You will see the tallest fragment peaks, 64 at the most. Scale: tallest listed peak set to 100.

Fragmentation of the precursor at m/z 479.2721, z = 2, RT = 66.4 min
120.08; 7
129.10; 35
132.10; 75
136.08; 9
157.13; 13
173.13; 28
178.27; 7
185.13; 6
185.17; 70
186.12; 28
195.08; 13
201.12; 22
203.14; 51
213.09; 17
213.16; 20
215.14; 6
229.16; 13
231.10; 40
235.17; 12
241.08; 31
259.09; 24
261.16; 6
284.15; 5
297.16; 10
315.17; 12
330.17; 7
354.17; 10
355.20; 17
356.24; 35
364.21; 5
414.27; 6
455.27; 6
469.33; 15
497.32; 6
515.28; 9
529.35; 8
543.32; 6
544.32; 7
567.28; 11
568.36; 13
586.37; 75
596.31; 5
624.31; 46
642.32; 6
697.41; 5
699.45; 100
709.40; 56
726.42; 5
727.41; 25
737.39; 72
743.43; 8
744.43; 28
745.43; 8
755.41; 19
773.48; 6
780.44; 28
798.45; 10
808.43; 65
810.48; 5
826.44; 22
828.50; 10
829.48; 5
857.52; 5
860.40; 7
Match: EELGRGIAL 99%
Theoretical neutral mass: 956.5291 Da; Bond coverage: 7 of 8; Protein: Mitochondrial potassium channel ATP-binding subunit (ABCB8, Q9NUT2); Organism: Homo sapiens; Neutral mass: 956.530 Da; Residues the ladder does not order: R5-G6
Assignments:
699.45,y7
132.10,y1
586.37,y6
737.39,b7-H2O
808.43,b8-H2O
203.14,y2
624.31,b6-H2O
231.10,a2
241.08,b2-H2O
727.41,a7
259.09,b2
826.44,b8
755.41,b7
567.28,b5-H2O
828.50,y8
798.45,a8
354.17,b3-H2O
529.35,y5
185.13,y2-H2O
642.32,b6
284.15,b5-H2O^2
810.48,y8-H2O

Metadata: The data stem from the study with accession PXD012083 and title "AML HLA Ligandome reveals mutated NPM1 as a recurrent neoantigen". In terms of species, the sample is from Homo sapiens. Sample details: clinical group: acute myeloid leukemia; extract: HLA-bound peptides (immunoprecipitation). Was there a digestion step? No, the peptides were measured without protease treatment. Ion dissociation was performed by HCD.